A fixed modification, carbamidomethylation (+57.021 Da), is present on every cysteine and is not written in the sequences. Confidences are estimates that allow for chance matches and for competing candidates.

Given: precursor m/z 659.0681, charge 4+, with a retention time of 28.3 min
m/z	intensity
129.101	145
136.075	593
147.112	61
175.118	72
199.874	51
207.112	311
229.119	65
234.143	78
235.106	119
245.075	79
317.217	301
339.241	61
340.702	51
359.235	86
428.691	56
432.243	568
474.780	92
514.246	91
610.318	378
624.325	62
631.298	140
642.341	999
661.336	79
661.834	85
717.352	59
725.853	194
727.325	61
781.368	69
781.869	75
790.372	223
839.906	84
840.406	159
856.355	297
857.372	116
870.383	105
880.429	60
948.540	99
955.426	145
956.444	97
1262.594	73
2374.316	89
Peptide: KQPEDEEVVEEEDEPLKPPPGDK
Est. probability: 90%
PTMs: none | Chemical formula: C113H177N27O45 | Calculated monoisotopic mass: 2632.2392 Da | Bond coverage: 9 of 22 | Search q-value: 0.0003 | Neutral mass: 2632.243 Da | Residues the ladder does not order: K1-E6, E12-E14, P15-K17, P18-D22
Peaks accounted for:
  129.10 y(1)-H2O
  147.11 y(1)
  428.69 b(7)(2+)
  474.78 y(9)(2+)
  610.32 y(6)
  661.34 y(12)(2+)
  661.83 y(12)(2+) iso1
  717.35 y(13)-NH3(2+)
  725.85 y(13)(2+)
  727.33 b(6)
  781.37 y(14)-H2O(2+)
  781.87 y(14)-NH3(2+)
  790.37 y(14)(2+)
  839.91 y(15)(2+)
  840.41 y(15)(2+) iso1
  856.36 b(7)
  880.43 y(16)-H2O(2+)
  948.54 y(9)
  955.43 b(8)

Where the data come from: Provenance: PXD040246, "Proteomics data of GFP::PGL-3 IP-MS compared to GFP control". The sample derives from Caenorhabditis elegans. Sample conditions: material: embryos; treatment: heat stress (26 °C); extract: GFP-Trap immunoprecipitation. The proteins were cleaved with trypsin. Instrument used: Orbitrap Exploris 480. Fragmentation used: HCD.